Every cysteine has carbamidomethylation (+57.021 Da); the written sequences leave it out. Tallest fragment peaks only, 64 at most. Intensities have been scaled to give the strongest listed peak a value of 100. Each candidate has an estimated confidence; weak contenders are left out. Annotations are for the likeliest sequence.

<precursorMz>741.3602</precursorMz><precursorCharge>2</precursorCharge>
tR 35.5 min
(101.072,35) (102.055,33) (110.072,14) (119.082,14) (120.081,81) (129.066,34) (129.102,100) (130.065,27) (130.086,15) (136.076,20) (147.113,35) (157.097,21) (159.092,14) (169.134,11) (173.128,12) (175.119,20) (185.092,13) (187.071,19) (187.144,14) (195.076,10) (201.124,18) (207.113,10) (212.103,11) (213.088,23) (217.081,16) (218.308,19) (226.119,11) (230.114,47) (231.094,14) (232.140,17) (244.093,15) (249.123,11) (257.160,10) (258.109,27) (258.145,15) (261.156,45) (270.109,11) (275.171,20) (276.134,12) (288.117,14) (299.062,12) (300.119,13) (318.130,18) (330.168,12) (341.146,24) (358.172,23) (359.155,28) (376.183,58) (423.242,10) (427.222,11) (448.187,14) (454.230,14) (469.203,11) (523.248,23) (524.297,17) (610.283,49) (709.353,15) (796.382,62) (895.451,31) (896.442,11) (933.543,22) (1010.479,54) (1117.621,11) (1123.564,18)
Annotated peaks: 147.113 y1 | 261.156 y3 | 376.183 y4 | 523.248 y5 | 610.283 y6 | 709.353 y7 | 796.382 y8 | 895.451 y9 | 1010.479 y10 | 1123.564 y11 | 129.066 b2 | 258.109 b3 | 359.155 b4 | 129.102 y1-H2O | 130.086 y1-NH3 | 358.172 y4-H2O | 341.146 b4-H2O | 454.230 b5-H2O | 101.072 a2 | 230.114 a3 | 187.071 GE internal | 270.109 GET-H2O internal | 288.117 GET internal | 330.168 TLD internal | 102.055 imm(E) | 120.081 imm(F)
Top candidate: AGETLDVSVSFN[Deamidated]GGK
Posterior probability: 0.99
Monoisotopic mass: 1480.7046 Da
Precursor mass error: +0.9 ppm
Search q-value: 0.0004
Source protein: Anthrax toxin receptor 2 (ANTXR2, P58335)
Protein positions: 287-301
Protein's organism: Homo sapiens
Precursor neutral mass: 1480.706 Da
Residues whose order the peaks leave open: A1-G2

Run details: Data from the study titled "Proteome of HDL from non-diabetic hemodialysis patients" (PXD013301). organism=Homo sapiens. Sample details: material: HDL from plasma; clinical group: hemodialysis, non-diabetic. Proteins were digested with trypsin. The experiment used Q Exactive as its mass spectrometer.